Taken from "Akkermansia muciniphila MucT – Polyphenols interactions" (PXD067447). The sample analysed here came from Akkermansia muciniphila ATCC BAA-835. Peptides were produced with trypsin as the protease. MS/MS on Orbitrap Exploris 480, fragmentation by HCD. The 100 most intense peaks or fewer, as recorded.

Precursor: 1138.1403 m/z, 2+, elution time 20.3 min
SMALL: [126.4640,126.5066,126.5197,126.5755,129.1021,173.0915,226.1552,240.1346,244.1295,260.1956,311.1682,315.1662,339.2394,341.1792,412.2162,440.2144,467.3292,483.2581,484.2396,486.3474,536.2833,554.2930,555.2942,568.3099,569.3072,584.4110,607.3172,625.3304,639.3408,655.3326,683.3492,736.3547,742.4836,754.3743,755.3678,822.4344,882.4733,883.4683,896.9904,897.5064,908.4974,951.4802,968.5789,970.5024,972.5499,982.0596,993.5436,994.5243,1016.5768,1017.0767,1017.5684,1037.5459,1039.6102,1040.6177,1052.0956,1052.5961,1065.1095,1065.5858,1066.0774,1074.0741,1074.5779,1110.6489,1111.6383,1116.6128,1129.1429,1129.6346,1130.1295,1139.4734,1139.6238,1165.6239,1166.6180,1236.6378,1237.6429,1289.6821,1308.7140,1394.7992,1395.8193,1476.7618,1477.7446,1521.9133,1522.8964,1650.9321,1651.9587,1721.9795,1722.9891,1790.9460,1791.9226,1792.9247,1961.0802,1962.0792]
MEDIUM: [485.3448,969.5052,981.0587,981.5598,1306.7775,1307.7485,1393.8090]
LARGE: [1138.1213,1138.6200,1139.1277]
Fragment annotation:
- y2, 260.20
- y4, 485.34
- y5, 584.41
- y7, 742.48
- y9, 968.58
- y10, 1039.61
- y11, 1110.65
- y13, 1306.78
- y14, 1393.81
- y15, 1521.91
- y16, 1650.93
- y17, 1721.98
- y20, 1961.08
- y20²⁺, 981.06
- y21²⁺, 1016.58
- y22²⁺, 1052.10
- b2, 173.09
- b3, 244.13
- b4, 315.17
- b5, 412.22
- b6, 483.26
- b7, 554.29
- b8, 625.33
- b9, 754.37
- b10, 882.47
- b11, 969.51
- b13, 1165.62
- b14, 1236.64
- b20, 1790.95
- y1-H2O, 129.10
- y20-NH3²⁺, 972.55
- b7-H2O, 536.28
- b8-H2O, 607.32
- b9-H2O, 736.35
- b11-H2O, 951.48
- b15-H2O, 1289.68
- prec-H2O²⁺, 1129.14
- prec-NH3²⁺, 1129.63
- int. PK, 226.16
- int. AAP, 240.13
- int. PKL, 339.24
- int. PAAAE, 440.21
- int. PESAV, 484.24
- int. PAAAEK, 568.31
- y4 13C, 486.35
- b7 13C, 555.29
- b11 13C, 970.50
- y20²⁺ 13C, 981.56
- y20²⁺ 13C2, 982.06
- y21²⁺ 13C, 1017.08
- y10 13C, 1040.62
- y22²⁺ 13C, 1052.60
- prec-NH3²⁺ 13C, 1130.13
- b13 13C, 1166.62
- b14 13C, 1237.64
- y17 13C, 1722.99
- y20 13C, 1962.08
ID: TAAAPAAAEKSPVAAPESAVPKLK 99%
Mods: none
Share of listed intensity explained: 36%
Bonds covered: 17 of 23
From protein: Uncharacterized protein (Amuc_0126, B2ULS6)
Organism: Akkermansia muciniphila
Neutral mass: 2274.266 Da
Order taken from the database: T1-A2, P12-V13, P16-E17, S18-A19, P21-K22, L23-K24